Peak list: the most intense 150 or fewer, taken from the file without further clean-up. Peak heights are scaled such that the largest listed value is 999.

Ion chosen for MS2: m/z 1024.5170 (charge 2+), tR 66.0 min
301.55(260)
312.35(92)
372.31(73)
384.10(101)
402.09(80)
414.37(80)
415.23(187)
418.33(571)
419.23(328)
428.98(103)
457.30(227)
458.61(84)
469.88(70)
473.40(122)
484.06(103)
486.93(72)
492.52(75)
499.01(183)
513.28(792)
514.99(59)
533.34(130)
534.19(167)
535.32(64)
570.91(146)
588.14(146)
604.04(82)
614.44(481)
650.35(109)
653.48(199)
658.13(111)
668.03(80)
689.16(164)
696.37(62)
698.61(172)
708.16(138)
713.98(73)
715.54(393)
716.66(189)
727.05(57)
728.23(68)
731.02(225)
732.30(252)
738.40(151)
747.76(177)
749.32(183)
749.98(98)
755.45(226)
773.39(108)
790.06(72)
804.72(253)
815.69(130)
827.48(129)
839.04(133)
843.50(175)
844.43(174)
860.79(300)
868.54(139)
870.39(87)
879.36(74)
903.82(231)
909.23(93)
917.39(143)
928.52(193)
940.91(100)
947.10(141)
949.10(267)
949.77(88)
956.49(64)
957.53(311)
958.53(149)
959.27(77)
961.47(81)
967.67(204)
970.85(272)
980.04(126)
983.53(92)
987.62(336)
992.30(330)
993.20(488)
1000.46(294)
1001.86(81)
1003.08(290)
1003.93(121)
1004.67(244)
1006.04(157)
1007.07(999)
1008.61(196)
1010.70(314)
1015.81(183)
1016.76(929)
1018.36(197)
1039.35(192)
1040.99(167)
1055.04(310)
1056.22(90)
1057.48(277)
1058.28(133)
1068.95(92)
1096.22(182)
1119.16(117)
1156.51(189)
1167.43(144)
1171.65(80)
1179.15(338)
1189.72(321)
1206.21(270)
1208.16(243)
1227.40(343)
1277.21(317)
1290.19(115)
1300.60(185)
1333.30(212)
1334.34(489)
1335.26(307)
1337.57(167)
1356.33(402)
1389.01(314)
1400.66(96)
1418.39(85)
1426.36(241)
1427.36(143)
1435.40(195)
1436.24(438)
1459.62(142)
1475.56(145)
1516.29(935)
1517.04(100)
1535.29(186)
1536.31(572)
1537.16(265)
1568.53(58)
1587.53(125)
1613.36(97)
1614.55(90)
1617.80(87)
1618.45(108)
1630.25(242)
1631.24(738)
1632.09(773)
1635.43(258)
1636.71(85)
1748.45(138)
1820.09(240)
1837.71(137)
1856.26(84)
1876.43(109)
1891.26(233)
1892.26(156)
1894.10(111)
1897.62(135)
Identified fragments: y3 +WGR at 418.33, y4 +D at 533.34, y6 +TD at 749.32, y8 +NE at 992.30, b2 +[+229.1629]-AL at 414.37, b3 +V at 513.28, b4 +T at 614.44, b5 +T at 715.54, b7 +GA at 843.50, b8 +N at 957.53, b12 at 1400.66, y6-17 at 732.30, precursor-18^2 at 1015.81, b5 13C at 716.66, b8 13C at 958.53
Possible identities:
1. [+229.1629]-ALVTTGANVNETDDWGR: very strong, 99%
PTMs: a TMT 6/10/11-plex tag on the N-terminus
Formula: C84[13C]4H139N24[15N]O31
Theoretical neutral mass: 2047.0173 Da
Matched intensity: 14%
Bonds covered: 11 of 16
Protein: Serine/threonine-protein phosphatase 6 regulatory ankyrin repeat subunit B (Ankrd44, B2RXR6)
Protein positions: 456-472
Neutral mass: 2047.019 Da

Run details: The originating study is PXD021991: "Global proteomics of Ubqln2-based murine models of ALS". The study covers Homo sapiens and Mus musculus. Sample conditions: material: hippocampus; tmt channels: Ubqln2 knockout and wild type littermates mixed; method: TMT10-plex SPS-MS3, Orbitrap Fusion; fraction: 2. The proteins had been digested by trypsin. Fragmentation by CID. MS2 resolution: low (0.5 m/z tolerance).